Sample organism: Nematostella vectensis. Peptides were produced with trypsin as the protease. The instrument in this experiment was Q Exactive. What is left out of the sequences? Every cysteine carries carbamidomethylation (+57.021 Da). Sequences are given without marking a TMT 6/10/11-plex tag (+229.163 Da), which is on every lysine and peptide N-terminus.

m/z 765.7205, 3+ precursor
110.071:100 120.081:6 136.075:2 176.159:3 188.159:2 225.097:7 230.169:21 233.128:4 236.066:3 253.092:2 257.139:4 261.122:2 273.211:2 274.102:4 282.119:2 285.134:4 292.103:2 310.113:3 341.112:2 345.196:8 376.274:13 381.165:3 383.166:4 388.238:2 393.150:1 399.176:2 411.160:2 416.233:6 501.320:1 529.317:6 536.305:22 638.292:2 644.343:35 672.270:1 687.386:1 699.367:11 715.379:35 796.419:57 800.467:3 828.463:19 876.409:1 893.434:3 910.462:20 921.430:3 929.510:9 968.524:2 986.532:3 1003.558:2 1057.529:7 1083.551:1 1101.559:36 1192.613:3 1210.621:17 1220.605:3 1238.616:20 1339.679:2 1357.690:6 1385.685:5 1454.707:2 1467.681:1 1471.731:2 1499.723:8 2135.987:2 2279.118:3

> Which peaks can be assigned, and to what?
110.071 = H immonium; 796.419 = y4; 1101.559 = b9; 644.343 = b4; 715.379 = b5; 536.305 = y2; 230.169 = whole tag; 1238.616 = b10; 910.462 = y5; 828.463 = b6; 1210.621 = a10; 376.274 = y1; 699.367 = y3; 929.510 = b7; 345.196 = b1; 1499.723 = b12; 1057.529 = y6; 225.097 = internal-DH-CO; 529.317 = b3; 120.081 = F immonium; 416.233 = b2; 1357.690 = a11; 1385.685 = b11; 274.102 = internal-TGD; 285.134 = internal-HF; 257.139 = internal-HF-CO; 233.128 = internal-PY-CO; 893.434 = y5-NH3; 986.532 = b8; 800.467 = a6; 310.113 = internal-GDH; 1220.605 = b10-H2O; 399.176 = internal-HFN; 1471.731 = a12; 411.160 = internal-TGDH; 253.092 = internal-DH; 261.122 = internal-PY; 388.238 = a2; 136.075 = Y immonium; 968.524 = b8-H2O; 501.320 = a3; 687.386 = a5; 1083.551 = b9-H2O; 1467.681 = y10

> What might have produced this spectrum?
#1 DALDAITGDHFNPYCK (0.99)

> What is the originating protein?
Uncharacterized protein (NEMVEDRAFT_v1g246919, A7SRE2), residues 358 to 373.

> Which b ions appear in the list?
b1, b2, b3, b4, b5, b6, b7, b8, b9, b10, b11 and b12.

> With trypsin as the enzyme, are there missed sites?
Missed sites: 0.

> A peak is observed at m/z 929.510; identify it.
The peak at m/z 929.510 is the ion b7, which here means the first 7 residues (DALDAIT), charge 1+.